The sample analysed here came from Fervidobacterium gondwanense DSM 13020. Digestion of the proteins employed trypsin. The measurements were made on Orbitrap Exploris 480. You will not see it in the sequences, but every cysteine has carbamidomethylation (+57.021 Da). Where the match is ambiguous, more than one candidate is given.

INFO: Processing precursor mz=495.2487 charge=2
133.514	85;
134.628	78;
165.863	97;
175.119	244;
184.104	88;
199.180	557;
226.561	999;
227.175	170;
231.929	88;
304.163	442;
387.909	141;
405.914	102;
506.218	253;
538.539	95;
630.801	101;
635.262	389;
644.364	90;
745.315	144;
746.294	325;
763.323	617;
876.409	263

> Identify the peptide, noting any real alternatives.
ILQESDER (0.99)

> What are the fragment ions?
175.119: y1, 199.180: a2, 227.175: b2, 304.163: y2, 506.218: y4, 635.262: y5, 745.315: y6-H2O, 746.294: y6-NH3, 763.323: y6, 876.409: y7